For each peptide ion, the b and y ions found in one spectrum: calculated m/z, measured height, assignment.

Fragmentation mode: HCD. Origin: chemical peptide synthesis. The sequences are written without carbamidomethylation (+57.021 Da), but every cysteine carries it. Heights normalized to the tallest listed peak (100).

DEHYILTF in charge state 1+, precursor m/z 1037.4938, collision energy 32
267.1339,1.0 "y2"
382.1357,100.0 "b3"
545.1990,74.0 "b4"
658.2831,30.0 "b5"
771.3672,8.0 "b6"
793.4243,1.0 "y6"
872.4149,2.0 "b7"

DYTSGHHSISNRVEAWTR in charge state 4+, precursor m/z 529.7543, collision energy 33
175.1190,8.0 "y1"
279.0975,10.0 "b2"
380.1452,2.0 "b3"
462.2459,2.0 "y3"
485.9199,11.0 "y12+++"
531.6062,12.0 "y13+++"
533.2831,5.0 "y4"
550.6133,11.0 "y14+++"
559.7887,13.0 "y9++"
579.6240,37.0 "y15+++"
613.3066,100.0 "y16+++"
616.3307,14.0 "y10++"
659.8467,43.0 "y11++"
662.3256,4.0 "y5"
667.6610,3.0 "y17+++"
728.3762,56.0 "y12++"
761.3940,3.0 "y6"
796.9056,2.0 "y13++"
825.4164,4.0 "y14++"
868.9324,2.0 "y15++"

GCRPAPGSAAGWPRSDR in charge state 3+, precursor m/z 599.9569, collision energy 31
175.1190,61.0 "y1"
218.0594,13.0 "b2"
315.6695,5.0 "y5++"
374.1605,34.0 "b3"
377.1779,3.0 "y3"
392.1819,6.0 "b8++"
427.7005,7.0 "b9++"
437.2199,4.0 "y7++"
463.2191,5.0 "b10++"
491.7298,4.0 "b11++"
508.2570,3.0 "y9++"
542.2504,9.0 "b5"
551.7731,4.0 "y10++"
580.2838,8.0 "y11++"
584.7695,4.0 "b12++"
628.8102,33.0 "y12++"
630.3318,4.0 "y5"
664.3287,5.0 "y13++"
696.3246,3.0 "b7"
711.3464,5.0 "b14++"
712.8551,100.0 "y14++"
783.3566,6.0 "b8"
812.3759,70.0 "b16++"
854.3937,9.0 "b9"
925.4308,7.0 "b10"
982.4523,21.0 "b11"
1015.5068,2.0 "y9"
1168.5316,6.0 "b12"

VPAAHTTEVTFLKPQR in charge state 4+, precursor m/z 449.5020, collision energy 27
175.1190,3.1 "y1"
197.1284,4.1 "b2"
200.6188,3.1 "y3++"
264.6663,2.0 "y4++"
321.2083,2.0 "y5++"
394.7425,4.1 "y6++"
400.2303,33.7 "y3"
404.2034,2.0 "b8++"
445.2664,8.2 "y7++"
486.2684,10.2 "y12+++"
494.8005,5.1 "y8++"
509.9474,8.2 "y13+++"
528.3253,11.2 "y4"
533.6265,23.5 "y14+++"
559.3218,8.2 "y9++"
565.9774,100.0 "y15+++"
609.8457,10.2 "y10++"
641.4093,9.2 "y5"
660.3695,12.2 "y11++"
728.8990,7.1 "y12++"
764.4175,7.1 "y13++"
788.4777,5.1 "y6"
799.9361,3.1 "y14++"
807.3995,2.0 "b8"
889.5254,4.1 "y7"
988.5938,1.0 "y8"

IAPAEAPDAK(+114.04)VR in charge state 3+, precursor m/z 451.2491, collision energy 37
175.1190,28.0 "y1"
185.1284,23.0 "b2"
274.1874,42.0 "y2"
400.2247,20.0 "y6++"
435.7432,2.0 "y7++"
516.3253,27.0 "y3"
587.3624,83.0 "y4"
702.3893,43.0 "y5"
799.4421,100.0 "y6"
870.4792,39.0 "y7"
999.5218,31.0 "y8"
1070.5588,33.0 "y9"

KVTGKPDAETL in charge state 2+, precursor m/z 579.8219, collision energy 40
132.1019,40.9 "y1"
228.1707,31.8 "b2"
233.1496,100.0 "y2"
329.2183,18.2 "b3"
363.7109,4.5 "b7++"
386.2398,18.2 "b4"
463.7507,4.5 "b9++"
514.3348,36.4 "b5"
645.3090,68.2 "y6"
726.4145,9.1 "b7"
773.4039,9.1 "y7"
797.4516,9.1 "b8"
830.4254,9.1 "y8"
926.4942,18.2 "b9"
931.4731,40.9 "y9"
1030.5415,9.1 "y10"

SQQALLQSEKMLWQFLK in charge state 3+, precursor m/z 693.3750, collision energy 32
147.1128,24.0 "y1"
216.0979,100.0 "b2"
260.1969,22.0 "y2"
268.1656,2.0 "y4++"
344.1565,21.0 "b3"
407.2653,25.0 "y3"
415.1936,14.0 "b4"
528.2776,5.0 "b5"
535.3239,15.0 "y4"
547.3150,4.0 "y8++"
611.8363,2.0 "y9++"
641.3617,3.0 "b6"
655.3523,13.0 "y10++"
719.3816,21.0 "y11++"
721.4032,27.0 "y5"
775.9236,39.0 "y12++"
832.4656,39.0 "y13++"
834.4872,19.0 "y6"
867.9842,56.0 "y14++"
932.0135,50.0 "y15++"
965.5277,22.0 "y7"
1093.6227,13.0 "y8"
1222.6653,7.0 "y9"
1309.6973,23.0 "y10"
1437.7559,12.0 "y11"
1550.8400,5.0 "y12"
1663.9241,2.0 "y13"

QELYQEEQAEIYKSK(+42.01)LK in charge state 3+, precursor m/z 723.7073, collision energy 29
147.1128,17.0 "y1"
258.1085,67.0 "b2"
260.1969,15.0 "y2"
323.2183,2.0 "y5++"
371.1925,29.0 "b3"
404.7500,10.0 "y6++"
430.3024,7.0 "y3"
461.2920,12.0 "y7++"
517.3344,38.0 "y4"
525.8134,13.0 "y8++"
534.2559,10.0 "b4"
561.3319,18.0 "y9++"
625.3611,16.0 "y10++"
645.4294,34.0 "y5"
689.8824,41.0 "y11++"
754.4037,100.0 "y12++"
791.3570,3.0 "b6"
808.4927,66.0 "y6"
818.4330,85.0 "y13++"
899.9647,81.0 "y14++"
920.3996,3.0 "b7"
921.5768,38.0 "y7"
956.5068,51.0 "y15++"
1012.0046,2.0 "b16++"
1021.0280,8.0 "y16++"
1050.6194,31.0 "y8"
1121.6565,28.0 "y9"
1249.7151,11.0 "y10"
1378.7577,7.0 "y11"
1507.8003,6.0 "y12"

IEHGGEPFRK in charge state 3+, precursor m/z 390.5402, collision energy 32
147.1128,4.0 "y1"
243.1339,5.0 "b2"
274.1712,55.0 "y4++"
303.2139,9.0 "y2"
380.1928,9.0 "b3"
450.2823,51.0 "y3"
464.2434,36.0 "y8++"
494.2358,16.0 "b5"
528.7647,6.0 "y9++"
547.3351,100.0 "y4"
623.2784,8.0 "b6"
676.3777,5.0 "y5"
733.3992,17.0 "y6"
790.4206,92.0 "y7"